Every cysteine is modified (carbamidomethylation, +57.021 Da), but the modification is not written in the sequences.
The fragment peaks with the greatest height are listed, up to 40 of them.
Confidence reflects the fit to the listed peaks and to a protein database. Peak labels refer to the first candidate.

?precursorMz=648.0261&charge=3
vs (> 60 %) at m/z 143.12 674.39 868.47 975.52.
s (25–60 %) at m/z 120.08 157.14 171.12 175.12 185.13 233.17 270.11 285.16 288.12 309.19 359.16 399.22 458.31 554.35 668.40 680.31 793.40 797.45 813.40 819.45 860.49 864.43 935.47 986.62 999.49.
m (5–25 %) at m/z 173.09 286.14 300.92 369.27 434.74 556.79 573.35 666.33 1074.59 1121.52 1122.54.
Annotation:
175.12	y(1)
458.31	y(4)
573.35	y(5)
674.39	y(6)
860.49	y(8)
975.52	y(9)
1074.59	y(10)
369.27	b(3)
554.35	b(5)
668.40	b(6)
399.22	b(7) 2+
868.47	b(8)
434.74	b(8) 2+
120.08	b(2)-NH3 2+
270.11	internal TDA-H2O
286.14	internal AVD
288.12	internal TDA
Best candidate: RVIGQNEAVDSVTDAVIR
Confidence: 99%
Modifications: none
Molecular formula: C81H140N26O29
Theoretical neutral mass: 1941.0280 Da
Precursor mass error: +14.7 ppm
Cleavages seen: 11 of 17
Protein's organism: Carnobacterium divergens
Order taken from the database: R1-I3, G4-Q5, S11-V12, A15-I17

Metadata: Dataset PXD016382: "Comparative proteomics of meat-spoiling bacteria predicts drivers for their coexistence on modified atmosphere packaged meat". Sample details: material: bacterial cells; medium: meat simulation medium; time: exponential growth phase. Digestion enzyme: trypsin. Instrument: Q Exactive HF-X, HCD.